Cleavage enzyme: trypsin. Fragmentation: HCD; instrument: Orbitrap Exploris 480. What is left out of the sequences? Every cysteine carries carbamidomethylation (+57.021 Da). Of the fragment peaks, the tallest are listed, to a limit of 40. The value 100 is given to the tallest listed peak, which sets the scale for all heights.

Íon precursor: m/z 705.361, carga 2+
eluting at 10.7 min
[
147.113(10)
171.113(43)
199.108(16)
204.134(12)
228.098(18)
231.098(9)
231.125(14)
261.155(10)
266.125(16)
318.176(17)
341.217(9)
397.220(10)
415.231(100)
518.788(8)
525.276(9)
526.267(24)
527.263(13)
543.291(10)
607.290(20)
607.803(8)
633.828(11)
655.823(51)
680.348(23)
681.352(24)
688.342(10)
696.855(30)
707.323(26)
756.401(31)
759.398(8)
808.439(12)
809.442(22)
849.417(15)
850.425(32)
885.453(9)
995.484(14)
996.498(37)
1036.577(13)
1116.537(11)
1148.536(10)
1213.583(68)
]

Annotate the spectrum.
- y1, 147.113
- y2, 204.134
- b3-H2O, 228.098
- y3, 261.155
- y4, 318.176
- y5, 415.231
- y6-NH3, 526.267
- y6, 543.291
- y7, 680.348
- prec-NH3 2+, 696.855
- y8, 808.439
- b8-H2O, 849.417
- b9, 995.484

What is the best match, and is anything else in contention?
GSTENLKHQPGGGK (confidence 0.99)

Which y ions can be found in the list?
y1, y2, y3, y4, y5, y6, y7 and y8.

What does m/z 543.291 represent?
The signal at m/z 543.291 corresponds to y6, namely the last 6 residues (QPGGGK), charge 1+.

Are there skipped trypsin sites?
It contains 1, located after K7.